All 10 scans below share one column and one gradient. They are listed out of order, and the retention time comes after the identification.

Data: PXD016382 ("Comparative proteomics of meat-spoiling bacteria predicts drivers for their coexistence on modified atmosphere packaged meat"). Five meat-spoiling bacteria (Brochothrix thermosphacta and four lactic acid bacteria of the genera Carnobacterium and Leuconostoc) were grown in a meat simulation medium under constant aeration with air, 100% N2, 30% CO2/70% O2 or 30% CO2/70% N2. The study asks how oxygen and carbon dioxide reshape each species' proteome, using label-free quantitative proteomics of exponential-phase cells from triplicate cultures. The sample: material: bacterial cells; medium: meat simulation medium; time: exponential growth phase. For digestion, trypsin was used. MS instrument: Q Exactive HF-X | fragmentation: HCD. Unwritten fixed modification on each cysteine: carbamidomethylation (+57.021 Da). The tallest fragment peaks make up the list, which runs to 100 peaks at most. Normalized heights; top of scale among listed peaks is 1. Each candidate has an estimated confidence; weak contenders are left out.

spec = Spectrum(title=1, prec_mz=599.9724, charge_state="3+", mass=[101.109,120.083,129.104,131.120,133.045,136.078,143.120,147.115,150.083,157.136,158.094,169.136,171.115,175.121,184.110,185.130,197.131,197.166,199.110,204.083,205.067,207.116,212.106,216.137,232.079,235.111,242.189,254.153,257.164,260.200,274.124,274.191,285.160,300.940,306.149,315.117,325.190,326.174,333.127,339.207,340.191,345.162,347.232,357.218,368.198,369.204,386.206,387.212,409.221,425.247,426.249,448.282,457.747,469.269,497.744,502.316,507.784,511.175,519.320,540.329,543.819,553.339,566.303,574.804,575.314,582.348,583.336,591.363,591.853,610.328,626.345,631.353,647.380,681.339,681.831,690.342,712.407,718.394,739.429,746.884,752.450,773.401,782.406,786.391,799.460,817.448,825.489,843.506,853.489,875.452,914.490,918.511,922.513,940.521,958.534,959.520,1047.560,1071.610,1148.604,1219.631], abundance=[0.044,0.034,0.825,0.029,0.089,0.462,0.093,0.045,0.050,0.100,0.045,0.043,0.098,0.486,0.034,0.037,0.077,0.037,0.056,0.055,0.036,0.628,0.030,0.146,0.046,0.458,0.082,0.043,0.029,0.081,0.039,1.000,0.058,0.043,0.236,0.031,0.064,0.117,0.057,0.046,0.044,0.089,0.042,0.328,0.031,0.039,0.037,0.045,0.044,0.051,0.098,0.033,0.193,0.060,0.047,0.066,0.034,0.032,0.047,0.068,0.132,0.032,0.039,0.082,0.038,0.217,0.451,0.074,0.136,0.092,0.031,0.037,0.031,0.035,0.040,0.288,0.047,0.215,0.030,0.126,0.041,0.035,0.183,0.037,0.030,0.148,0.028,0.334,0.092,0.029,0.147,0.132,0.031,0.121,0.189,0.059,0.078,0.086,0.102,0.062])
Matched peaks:
mz,ion
101.11,imm K
133.05,imm C(cam)
136.08,imm Y
158.09,y1-17
175.12,y1
207.12,a2
235.11,b2
306.15,b3
315.12,CAT-18 internal
333.13,CAT internal
345.16,ALC internal
502.32,y4
574.80,y10^2
610.33,y11^2
631.35,y5
681.34,y12-18^2
681.83,y12-17^2
690.34,y12^2
718.39,y6
746.88,y13^2
773.40,y14-18^2
782.41,y14^2
799.46,y7-18
918.51,y8
1047.56,y9
1148.60,y10
1219.63,y11
Peptide: AYALCATETVSEAQKR
How sure: almost certain
Eluted at 37.0 min

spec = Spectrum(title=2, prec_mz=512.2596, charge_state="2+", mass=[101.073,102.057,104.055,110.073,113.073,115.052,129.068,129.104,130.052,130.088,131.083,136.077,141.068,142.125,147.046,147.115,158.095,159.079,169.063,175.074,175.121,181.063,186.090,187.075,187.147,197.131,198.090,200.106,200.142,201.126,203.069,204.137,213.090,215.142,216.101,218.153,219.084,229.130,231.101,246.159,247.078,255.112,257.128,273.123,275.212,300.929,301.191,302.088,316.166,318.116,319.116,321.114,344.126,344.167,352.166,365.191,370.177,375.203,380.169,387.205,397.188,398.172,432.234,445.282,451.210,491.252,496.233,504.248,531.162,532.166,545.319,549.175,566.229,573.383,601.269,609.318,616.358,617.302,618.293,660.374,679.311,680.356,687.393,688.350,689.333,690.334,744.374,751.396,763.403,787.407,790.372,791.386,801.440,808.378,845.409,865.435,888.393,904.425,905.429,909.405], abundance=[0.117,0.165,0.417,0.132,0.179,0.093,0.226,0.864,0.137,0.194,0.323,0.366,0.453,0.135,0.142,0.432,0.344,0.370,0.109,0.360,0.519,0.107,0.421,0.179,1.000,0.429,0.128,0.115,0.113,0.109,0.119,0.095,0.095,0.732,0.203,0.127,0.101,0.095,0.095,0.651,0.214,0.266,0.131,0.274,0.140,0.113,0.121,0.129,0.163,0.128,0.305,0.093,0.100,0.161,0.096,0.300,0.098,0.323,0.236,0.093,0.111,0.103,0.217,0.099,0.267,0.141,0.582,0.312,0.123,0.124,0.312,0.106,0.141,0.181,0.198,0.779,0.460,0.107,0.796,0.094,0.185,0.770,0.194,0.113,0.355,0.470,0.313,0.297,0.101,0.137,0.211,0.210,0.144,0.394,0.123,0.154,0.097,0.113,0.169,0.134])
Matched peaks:
mz,ion
104.06,imm M
129.10,y1-18
130.09,y1-17
131.08,a2
141.07,b2-18
147.12,y1
159.08,b2
200.14,y2-18
201.13,y2-17
218.15,y2
255.11,b3-18
257.13,NAA internal
273.12,b3
301.19,y3-64
365.19,y3
397.19,b5-18
398.17,b5-17
432.23,y4-64
496.23,y4
545.32,y5-64
609.32,y5
616.36,y6-64
680.36,y6
687.39,y7-64
751.40,y7
801.44,y8-64
865.44,y8
Peptide: GTNAALMM[+15.9949]AK
How sure: highly likely
Eluted at 31.0 min

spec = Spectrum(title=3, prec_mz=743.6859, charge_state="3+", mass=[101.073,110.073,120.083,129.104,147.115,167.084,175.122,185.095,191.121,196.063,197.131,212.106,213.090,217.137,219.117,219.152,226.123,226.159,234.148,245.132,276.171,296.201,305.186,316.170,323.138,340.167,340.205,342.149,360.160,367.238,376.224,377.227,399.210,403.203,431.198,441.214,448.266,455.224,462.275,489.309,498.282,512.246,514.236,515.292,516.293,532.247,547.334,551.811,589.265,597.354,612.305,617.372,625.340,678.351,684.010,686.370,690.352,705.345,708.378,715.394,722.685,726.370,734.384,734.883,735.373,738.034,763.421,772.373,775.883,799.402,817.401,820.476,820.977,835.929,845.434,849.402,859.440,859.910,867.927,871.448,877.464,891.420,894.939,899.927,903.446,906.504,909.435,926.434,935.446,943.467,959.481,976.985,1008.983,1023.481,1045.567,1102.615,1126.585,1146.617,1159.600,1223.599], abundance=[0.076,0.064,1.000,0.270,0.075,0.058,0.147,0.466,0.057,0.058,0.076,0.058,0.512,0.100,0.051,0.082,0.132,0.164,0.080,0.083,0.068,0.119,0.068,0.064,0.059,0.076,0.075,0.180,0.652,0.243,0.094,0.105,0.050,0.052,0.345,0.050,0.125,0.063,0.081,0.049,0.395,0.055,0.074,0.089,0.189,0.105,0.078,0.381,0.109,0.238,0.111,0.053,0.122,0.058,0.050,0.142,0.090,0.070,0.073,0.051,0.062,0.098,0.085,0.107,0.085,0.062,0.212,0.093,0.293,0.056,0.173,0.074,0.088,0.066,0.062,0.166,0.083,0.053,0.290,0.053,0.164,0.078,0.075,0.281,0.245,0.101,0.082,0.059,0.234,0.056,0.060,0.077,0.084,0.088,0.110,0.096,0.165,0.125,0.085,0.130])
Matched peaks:
mz,ion
110.07,imm H
120.08,imm F
175.12,y1
185.10,a2
191.12,FA-28 internal
213.09,b2
217.14,PF-28 internal
219.12,FA internal
245.13,PF internal
276.17,y2
316.17,PFA internal
342.15,b3-18
360.16,b3
403.20,a4
431.20,b4
455.22,y7^2
462.28,y4
512.25,y8^2
514.24,b5-18
532.25,b5
612.31,y10^2
625.34,y5
690.35,y12^2
705.35,y19^3
708.38,y6-64
772.37,y6
775.88,y14^2
817.40,y15-64^2
845.43,y7-64
849.40,y15^2
867.93,y16-64^2
891.42,y7-18
899.93,y16^2
903.45,y17-64^2
909.44,y7
926.43,y17-18^2
935.45,y17^2
959.48,y8-64
976.99,y18-64^2
1008.98,y18^2
1023.48,y8
1159.60,y10-64
1223.60,y10
Peptide: DPFATM[+15.9949]GNGVSLNHM[+15.9949]YSVTR
How sure: almost certain
Eluted at 41.9 min

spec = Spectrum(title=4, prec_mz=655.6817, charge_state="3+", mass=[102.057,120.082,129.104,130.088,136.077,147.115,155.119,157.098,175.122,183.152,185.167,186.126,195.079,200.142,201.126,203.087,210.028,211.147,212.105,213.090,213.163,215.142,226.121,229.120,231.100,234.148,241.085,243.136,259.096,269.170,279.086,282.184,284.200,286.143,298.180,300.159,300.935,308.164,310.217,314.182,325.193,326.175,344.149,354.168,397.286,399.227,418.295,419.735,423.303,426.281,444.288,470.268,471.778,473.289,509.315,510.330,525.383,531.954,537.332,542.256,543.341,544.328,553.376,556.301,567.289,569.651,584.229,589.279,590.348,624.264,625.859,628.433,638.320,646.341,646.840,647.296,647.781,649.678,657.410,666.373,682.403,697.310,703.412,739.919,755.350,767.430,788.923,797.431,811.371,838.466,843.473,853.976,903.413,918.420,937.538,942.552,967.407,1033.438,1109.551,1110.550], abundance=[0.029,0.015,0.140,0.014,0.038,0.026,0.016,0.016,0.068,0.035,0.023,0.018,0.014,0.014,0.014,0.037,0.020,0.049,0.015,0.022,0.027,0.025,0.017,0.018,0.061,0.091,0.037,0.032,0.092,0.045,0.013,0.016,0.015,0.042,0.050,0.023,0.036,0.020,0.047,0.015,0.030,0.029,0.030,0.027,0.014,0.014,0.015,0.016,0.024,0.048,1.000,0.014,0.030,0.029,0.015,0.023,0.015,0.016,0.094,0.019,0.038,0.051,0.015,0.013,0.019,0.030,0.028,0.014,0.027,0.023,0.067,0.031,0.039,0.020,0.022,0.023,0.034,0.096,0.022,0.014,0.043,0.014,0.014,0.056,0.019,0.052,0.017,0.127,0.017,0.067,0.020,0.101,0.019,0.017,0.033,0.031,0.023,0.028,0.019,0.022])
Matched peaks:
mz,ion
102.06,a1
175.12,y1
231.10,a2
241.09,b2-18
259.10,b2
269.17,y4^2
300.16,DLA internal
344.15,IDD internal
354.17,b3-18
419.74,y7^2
531.95,y14^3
537.33,y4
569.65,y15^3
584.23,b5-18
625.86,y11^2
649.68,precursor-18^3
666.37,y5
682.40,y12^2
697.31,b6-18
739.92,y13^2
767.43,y6
788.92,y14-17^2
797.43,y14^2
838.47,y7
853.98,y15^2
937.54,y8
1110.55,b10-17
Peptide: EEIDDLANKVATEPHKR
How sure: almost certain
Eluted at 36.8 min

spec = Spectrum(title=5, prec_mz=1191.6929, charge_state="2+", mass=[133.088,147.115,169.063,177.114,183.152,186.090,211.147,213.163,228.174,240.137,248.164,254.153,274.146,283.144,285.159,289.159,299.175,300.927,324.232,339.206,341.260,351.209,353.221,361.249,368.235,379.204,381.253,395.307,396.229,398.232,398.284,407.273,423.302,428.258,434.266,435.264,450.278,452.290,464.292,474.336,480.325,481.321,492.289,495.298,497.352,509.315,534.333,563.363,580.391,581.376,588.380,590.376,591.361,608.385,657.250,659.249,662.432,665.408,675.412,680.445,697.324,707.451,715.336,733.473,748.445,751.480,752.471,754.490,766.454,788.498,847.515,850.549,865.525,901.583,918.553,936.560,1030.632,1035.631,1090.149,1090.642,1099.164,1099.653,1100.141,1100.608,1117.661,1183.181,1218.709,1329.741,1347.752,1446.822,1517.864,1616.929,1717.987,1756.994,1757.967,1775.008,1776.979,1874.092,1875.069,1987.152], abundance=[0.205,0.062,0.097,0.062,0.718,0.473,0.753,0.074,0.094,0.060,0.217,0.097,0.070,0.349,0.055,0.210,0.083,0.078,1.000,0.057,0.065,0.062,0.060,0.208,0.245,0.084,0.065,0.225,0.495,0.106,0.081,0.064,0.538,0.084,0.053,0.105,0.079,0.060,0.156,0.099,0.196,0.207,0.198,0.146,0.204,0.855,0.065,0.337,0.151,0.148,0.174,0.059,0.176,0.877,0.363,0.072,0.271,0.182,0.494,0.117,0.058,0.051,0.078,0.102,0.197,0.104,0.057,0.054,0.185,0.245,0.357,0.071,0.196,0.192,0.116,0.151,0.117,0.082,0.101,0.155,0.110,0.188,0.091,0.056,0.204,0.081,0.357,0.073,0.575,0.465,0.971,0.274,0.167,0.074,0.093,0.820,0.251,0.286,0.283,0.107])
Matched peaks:
mz,ion
147.12,y1
169.06,b2-17
183.15,PI-28 internal
186.09,b2
211.15,PI internal
213.16,LV internal
248.16,y2
283.14,b3
324.23,PIL internal
339.21,QPI internal
361.25,y3
368.24,a4
379.20,b4-17
396.23,b4
423.30,PILV internal
428.26,LLSN internal
452.29,QPIL internal
474.34,y4
480.33,PILVG internal
481.32,a5
492.29,b5-17
509.32,b5
580.39,a6
581.38,PILVGT internal
588.38,y5
590.38,b6-18
591.36,b6-17
608.39,b6
665.41,b7
675.41,y6
748.45,b8-18
766.45,b8
788.50,y7
847.52,b9-18
865.53,b9
901.58,y8
918.55,b10-18
936.56,b10
1030.63,y9
1035.63,b11
1090.15,y21-18^2
1090.64,y21-17^2
1099.65,y10-18
1117.66,y10
1183.18,precursor-17^2
1218.71,y11
1329.74,y12-18
1347.75,y12
1446.82,y13
1517.86,y14
1616.93,y15
1717.99,y16
1756.99,y17-18
1757.97,y17-17
1775.01,y17
1987.15,y19
Peptide: GQPILVGTVAVETSELLSNLLTK
How sure: almost certain
Eluted at 69.4 min

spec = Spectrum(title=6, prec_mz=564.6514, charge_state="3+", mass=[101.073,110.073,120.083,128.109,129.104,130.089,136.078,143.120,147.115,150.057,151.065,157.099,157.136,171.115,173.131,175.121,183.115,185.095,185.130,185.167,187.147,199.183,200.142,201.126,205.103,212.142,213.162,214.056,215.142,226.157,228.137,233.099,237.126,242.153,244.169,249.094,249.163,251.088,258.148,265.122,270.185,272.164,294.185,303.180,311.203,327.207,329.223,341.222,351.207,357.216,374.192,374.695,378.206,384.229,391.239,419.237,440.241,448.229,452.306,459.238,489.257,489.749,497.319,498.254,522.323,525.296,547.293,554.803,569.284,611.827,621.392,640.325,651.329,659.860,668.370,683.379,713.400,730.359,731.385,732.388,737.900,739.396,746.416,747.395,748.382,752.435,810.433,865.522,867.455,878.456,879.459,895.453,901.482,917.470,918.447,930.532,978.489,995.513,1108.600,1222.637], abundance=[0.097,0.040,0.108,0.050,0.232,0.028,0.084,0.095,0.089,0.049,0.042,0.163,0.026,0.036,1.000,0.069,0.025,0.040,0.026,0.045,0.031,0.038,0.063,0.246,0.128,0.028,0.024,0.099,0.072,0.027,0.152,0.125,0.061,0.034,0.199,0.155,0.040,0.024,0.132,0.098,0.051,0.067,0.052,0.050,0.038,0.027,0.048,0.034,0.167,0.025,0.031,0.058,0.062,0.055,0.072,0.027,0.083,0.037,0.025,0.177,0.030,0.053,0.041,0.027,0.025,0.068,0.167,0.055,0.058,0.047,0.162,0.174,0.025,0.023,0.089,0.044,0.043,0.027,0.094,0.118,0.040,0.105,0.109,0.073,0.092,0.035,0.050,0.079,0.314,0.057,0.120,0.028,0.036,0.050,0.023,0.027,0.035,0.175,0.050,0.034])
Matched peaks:
mz,ion
101.07,imm Q
110.07,imm H
173.13,a2
175.12,y1
183.12,b2-18
201.13,b2
228.14,GAV internal
242.15,AVA internal
258.15,b3
270.19,GVL internal
303.18,y2
327.21,VLN internal
329.22,a4
341.22,LNL internal
357.22,b4
384.23,GVLN internal
440.24,y3
489.26,y9-18^2
489.75,y9-17^2
554.80,y10^2
569.28,y4
611.83,y11^2
640.33,y5
659.86,y12-17^2
668.37,y12^2
737.90,y14-17^2
739.40,y6
746.42,y14^2
810.43,y7
867.46,y8
978.49,y9-17
995.51,y9
1108.60,y10
1222.64,y11
Peptide: TVGVLNLQGAVAEHQR
How sure: almost certain
Eluted at 43.2 min

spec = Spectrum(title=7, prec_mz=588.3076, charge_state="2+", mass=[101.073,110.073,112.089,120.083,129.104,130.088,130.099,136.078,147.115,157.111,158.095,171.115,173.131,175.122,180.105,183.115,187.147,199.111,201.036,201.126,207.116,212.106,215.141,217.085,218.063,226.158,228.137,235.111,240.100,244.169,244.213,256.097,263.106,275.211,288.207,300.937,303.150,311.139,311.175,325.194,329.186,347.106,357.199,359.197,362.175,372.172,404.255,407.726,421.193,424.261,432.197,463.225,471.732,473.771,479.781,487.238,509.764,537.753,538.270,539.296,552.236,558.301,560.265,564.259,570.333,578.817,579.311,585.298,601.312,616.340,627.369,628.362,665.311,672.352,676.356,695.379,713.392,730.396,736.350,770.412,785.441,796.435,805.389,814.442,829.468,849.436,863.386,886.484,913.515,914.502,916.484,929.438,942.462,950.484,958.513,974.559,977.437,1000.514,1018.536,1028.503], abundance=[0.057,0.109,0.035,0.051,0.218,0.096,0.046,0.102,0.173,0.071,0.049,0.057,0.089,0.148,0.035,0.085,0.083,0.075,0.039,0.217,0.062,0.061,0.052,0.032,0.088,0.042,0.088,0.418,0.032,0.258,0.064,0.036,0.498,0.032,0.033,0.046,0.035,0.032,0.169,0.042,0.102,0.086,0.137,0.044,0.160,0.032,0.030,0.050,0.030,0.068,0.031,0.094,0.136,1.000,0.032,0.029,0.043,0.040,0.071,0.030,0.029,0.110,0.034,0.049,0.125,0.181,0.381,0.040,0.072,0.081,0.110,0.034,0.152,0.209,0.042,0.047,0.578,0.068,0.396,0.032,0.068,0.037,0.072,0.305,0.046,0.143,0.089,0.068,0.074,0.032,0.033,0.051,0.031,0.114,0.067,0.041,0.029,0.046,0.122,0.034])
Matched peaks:
mz,ion
120.08,imm F
129.10,y1-18
130.09,y1-17
147.12,y1
235.11,a2
263.11,b2
357.20,y6^2
362.18,b3
404.26,y3
407.73,y7^2
463.23,b4
579.31,precursor-18^2
616.34,y5
695.38,y6-18
713.39,y6
796.44,y7-18
814.44,y7
913.52,y8
Peptide: DFVTPPDKEK
How sure: almost certain
Apparently also in the isolation window: TPNPDVMCNK (2+, m/z 588.27): b2 199.11, y3 421.19, y4 552.24, y7 863.39, y8 977.44
Eluted at 31.7 min

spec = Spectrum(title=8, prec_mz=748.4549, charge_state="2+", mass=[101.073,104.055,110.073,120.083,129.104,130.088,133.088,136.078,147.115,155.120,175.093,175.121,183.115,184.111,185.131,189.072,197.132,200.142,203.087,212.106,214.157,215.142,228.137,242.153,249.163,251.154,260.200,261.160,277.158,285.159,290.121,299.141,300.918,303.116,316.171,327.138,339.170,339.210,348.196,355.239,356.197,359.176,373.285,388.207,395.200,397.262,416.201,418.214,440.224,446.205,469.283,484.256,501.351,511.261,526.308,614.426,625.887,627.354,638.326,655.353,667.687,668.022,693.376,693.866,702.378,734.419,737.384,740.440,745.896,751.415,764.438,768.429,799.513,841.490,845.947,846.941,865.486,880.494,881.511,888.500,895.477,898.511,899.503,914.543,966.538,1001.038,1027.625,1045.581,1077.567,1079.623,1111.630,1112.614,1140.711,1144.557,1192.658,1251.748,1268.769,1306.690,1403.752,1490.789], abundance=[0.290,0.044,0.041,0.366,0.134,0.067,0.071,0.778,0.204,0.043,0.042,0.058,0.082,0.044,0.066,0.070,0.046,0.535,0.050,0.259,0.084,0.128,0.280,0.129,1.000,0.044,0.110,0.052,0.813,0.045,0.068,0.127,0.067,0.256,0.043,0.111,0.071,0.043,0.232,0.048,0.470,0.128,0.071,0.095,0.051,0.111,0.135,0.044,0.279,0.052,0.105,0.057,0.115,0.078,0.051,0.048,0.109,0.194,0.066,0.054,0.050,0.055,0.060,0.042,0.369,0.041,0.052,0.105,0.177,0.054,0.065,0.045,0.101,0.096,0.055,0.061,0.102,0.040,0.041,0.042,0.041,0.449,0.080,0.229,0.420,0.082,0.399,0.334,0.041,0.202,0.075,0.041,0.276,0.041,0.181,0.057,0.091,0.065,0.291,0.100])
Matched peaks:
mz,ion
101.07,imm Q
129.10,y1-18
130.09,y1-17
147.12,y1
200.14,a2
228.14,b2
260.20,y2
339.17,b3-17
355.24,LQI internal
356.20,b3
373.29,y3
469.28,b4
614.43,y5
625.89,y11-18^2
799.51,y7
914.54,y8
1027.63,y9
1140.71,y10
1251.75,y11-17
1268.77,y11
Peptide: NLQILDNAIQLIK
How sure: almost certain
Eluted at 64.0 min

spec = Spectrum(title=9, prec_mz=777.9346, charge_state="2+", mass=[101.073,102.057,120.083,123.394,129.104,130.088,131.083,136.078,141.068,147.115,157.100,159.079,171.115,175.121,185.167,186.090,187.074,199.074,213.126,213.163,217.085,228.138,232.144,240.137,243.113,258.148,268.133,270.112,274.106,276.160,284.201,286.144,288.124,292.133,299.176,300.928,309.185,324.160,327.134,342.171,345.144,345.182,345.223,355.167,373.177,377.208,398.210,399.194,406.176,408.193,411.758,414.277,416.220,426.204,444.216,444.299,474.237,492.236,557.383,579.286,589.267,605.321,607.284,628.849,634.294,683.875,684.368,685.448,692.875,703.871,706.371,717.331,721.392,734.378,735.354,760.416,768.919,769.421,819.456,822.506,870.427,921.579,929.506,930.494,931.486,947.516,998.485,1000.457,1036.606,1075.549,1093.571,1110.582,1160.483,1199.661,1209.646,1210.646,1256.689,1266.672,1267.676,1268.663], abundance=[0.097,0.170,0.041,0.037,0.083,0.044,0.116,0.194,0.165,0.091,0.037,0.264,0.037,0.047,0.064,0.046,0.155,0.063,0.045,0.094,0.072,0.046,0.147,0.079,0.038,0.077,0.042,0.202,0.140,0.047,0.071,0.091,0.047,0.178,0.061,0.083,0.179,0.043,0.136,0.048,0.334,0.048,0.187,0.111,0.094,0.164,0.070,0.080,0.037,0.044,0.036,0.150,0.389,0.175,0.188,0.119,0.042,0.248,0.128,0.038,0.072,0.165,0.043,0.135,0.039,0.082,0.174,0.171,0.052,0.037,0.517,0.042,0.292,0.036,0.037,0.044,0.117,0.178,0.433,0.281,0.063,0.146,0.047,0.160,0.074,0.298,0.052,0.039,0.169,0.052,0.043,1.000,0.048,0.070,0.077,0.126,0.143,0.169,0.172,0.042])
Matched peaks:
mz,ion
101.07,imm Q
136.08,imm Y
171.12,b2
175.12,y1
232.14,y2
243.11,GQG internal
299.18,b3
406.18,GQGY internal
411.76,y7^2
444.30,y4
557.38,y5
628.85,y11^2
634.29,b6
683.88,y12-18^2
684.37,y12-17^2
685.45,y6
692.88,y12^2
721.39,y13^2
768.92,precursor-18^2
769.42,precursor-17^2
822.51,y7
870.43,b8
921.58,y8
998.49,b9
1036.61,y9
1093.57,b10-18
1199.66,y10
1210.65,b11
1256.69,y11
Peptide: IGQGYDVHQLVLGR
How sure: almost certain
Apparently also in the isolation window: ASEGVYQITLDTEK (2+, m/z 777.40): y1 147.12, b2 159.08, y2 276.16, b3 288.12, b4 345.14, y3 377.21, b5 444.22, y4 492.24, y5 605.32, b6 607.28, y6 706.37, y7 819.46, y8 947.52, y9 1110.58, y11 1266.67
Eluted at 45.1 min

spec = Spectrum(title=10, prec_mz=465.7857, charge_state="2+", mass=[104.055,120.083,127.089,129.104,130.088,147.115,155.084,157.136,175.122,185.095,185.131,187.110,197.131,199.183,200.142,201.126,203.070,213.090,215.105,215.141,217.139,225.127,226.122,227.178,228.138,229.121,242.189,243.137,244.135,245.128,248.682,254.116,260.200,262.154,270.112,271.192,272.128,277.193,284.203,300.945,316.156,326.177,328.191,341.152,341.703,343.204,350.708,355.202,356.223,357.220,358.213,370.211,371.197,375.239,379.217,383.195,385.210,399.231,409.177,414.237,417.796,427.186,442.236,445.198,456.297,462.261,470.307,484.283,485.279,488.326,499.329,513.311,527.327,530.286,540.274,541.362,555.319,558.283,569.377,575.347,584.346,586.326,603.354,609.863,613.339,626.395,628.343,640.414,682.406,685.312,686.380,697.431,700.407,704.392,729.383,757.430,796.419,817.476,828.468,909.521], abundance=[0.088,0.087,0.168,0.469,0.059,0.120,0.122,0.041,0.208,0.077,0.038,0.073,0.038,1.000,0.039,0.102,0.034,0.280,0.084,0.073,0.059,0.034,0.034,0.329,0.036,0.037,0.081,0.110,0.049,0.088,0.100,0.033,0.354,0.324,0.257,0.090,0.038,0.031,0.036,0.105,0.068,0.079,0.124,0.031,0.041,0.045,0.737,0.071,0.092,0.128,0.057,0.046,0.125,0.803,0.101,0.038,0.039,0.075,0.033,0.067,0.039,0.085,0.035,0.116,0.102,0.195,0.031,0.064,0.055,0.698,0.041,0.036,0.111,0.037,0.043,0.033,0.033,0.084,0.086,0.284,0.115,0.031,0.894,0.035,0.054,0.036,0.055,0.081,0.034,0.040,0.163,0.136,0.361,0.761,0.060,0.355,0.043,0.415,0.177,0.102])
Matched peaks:
mz,ion
129.10,y1-18
130.09,y1-17
147.12,y1
199.18,a2
227.18,b2
242.19,y2-18
260.20,y2
316.16,ISD internal
356.22,b3
357.22,y3-18
445.20,EISD internal
462.26,y4
575.35,y5
686.38,y6-18
704.39,y6
817.48,y7
Peptide: ILEISDLK
How sure: almost certain
Eluted at 47.8 min